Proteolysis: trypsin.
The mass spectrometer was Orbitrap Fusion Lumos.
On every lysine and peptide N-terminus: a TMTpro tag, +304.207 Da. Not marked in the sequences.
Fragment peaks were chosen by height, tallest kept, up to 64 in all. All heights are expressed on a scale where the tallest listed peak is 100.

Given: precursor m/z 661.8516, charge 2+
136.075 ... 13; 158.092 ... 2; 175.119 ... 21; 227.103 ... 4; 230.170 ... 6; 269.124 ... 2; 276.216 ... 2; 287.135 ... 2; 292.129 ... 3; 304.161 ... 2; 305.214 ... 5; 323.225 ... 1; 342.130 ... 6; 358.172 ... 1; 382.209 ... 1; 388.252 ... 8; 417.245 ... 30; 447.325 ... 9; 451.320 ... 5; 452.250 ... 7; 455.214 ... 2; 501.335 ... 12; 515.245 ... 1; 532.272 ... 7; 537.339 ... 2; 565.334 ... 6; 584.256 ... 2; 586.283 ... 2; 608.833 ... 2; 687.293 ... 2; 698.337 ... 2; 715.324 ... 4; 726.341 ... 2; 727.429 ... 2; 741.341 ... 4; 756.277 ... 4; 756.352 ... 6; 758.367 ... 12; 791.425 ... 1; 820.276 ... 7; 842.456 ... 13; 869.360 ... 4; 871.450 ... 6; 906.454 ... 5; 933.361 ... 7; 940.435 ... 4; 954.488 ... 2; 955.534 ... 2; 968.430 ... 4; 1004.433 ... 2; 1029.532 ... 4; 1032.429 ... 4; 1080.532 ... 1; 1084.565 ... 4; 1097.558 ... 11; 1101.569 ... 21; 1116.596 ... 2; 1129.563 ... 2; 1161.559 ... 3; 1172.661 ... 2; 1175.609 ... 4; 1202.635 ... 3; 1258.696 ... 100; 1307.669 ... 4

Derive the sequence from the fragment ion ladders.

The precursor ion at m/z 661.8516 carries charge 2+, so its neutral mass is 1321.689 Da.

y series | from C-terminus | start H2O + H+ (19.018):
y1 175.119: +156.101 = R
y2 304.161: +129.042 = E
y3 417.245: +113.084 = L/I
y4 532.272: +115.027 = D
y6 758.367: +226.095 = tentatively E + P, order unknown
y7 871.450: +113.083 = L/I
Remaining mass between the last y ion and MH+: 451.25 = M(+15.99) with the terminal +304.21

b ions read from the N-terminal end; the starting point is a proton (1.007):
b1 452.250: +451.243 = M(+15.99) with the terminal +304.21
b2 565.334: +113.084 = L/I
b4 791.425: +226.091 = tentatively E + P, order unknown
b5 906.454: +115.029 = D
Gap from the last b ion to MH+ - H2O: 398.23 = residues left unassigned

Sequence with mass gaps: M(ox)L(226.091 Da)DLER. Leu and Ile weigh the same, so both are written L.

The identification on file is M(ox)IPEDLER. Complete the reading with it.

Gap 226.091 -> PE (226.095)
Peptide mass: 1321.687 Da (calculated).

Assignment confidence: 0.99
Matched peaks: 175.119 = y1, 304.161 = y2, 417.245 = y3, 532.272 = y4, 758.367 = y6, 871.450 = y7, 452.250 = b1, 565.334 = b2, 791.425 = b4, 906.454 = b5, 158.092 = y1-NH3, 287.135 = y2-NH3, 515.245 = y4-NH3, 741.341 = y6-NH3, 501.335 = b2-CH4SO, 727.429 = b4-CH4SO, 842.456 = b5-CH4SO, 537.339 = a2, 342.130 = int PED, 455.214 = int IPED, 584.256 = int PEDLE, 305.214 = intact tag